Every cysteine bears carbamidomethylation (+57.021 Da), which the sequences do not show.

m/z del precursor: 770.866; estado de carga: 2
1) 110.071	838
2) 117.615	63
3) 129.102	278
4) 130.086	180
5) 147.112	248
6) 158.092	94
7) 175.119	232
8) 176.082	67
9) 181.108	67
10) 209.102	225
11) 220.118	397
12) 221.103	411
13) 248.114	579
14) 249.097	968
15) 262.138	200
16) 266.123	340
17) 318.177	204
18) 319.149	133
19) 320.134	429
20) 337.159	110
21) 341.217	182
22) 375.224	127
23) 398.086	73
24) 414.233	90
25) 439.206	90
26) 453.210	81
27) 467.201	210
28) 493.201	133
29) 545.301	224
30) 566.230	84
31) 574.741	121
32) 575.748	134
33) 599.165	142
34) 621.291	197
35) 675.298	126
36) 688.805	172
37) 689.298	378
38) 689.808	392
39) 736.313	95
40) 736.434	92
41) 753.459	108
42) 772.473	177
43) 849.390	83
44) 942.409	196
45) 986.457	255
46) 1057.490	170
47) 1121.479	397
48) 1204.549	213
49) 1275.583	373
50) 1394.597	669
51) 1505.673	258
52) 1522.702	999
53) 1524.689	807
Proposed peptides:
#1 QHAFAHIDSHLDK and a sodium ion in place of a proton (+21.982 Da), position not fixed by the fragments	90%
Protein match: Translation elongation factor EF-3 (DASC09_002270, A0AAV5QDZ7)
Neutral mass: 1539.717 Da
Fragment assignments: immonium H 110.071 | y(1)-H2O 129.102 | y(1)-NH3 130.086 | y(1) 147.112 | HA-CO internal 181.108 | HA internal 209.102 | b(2)-H2O 248.114 | b(2)-NH3 249.097 | y(2) 262.138 | b(2) 266.123 | b(3)-H2O 319.149 | b(3)-NH3 320.134 | b(3) 337.159 | y(3) 375.224 | b(4)-NH3 467.201 | b(10)-H2O++ 574.741 | b(6)-NH3 675.298 | b(12)-H2O++ 688.805 | b(12)-NH3++ 689.298 | y(6) 736.313 | y(7) 849.390 | b(8) 942.409 | y(8) 986.457 | y(9) 1057.490 | y(10) 1204.549 | y(11) 1275.583 | b(12) 1394.597

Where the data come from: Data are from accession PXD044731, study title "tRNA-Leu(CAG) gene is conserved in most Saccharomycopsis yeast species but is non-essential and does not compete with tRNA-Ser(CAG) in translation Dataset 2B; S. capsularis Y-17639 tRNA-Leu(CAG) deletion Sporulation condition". In terms of species, the sample is from Saccharomycopsis capsularis. The study asks whether the conserved tRNA-Leu(CAG) gene in Saccharomycopsis yeasts, which translate CUG as serine, contributes to translation, particularly during sporulation. This dataset covers a tRNA-Leu(CAG) deletion strain of S. capsularis grown under sporulation conditions, analysed by shotgun proteomics to check how CUG codons are translated. Experimental condition: strain: NRRL Y-17639; genotype: tRNA-Leu(CAG) deletion; material: cells; treatment: sporulation condition; medium: YM agar; time: 24 days at 25 °C. Digestion protease: trypsin. The peptides were measured on Q Exactive. These are deconvoluted peaks, so an ion of higher charge, the precursor included, can appear at its 1+ m/z.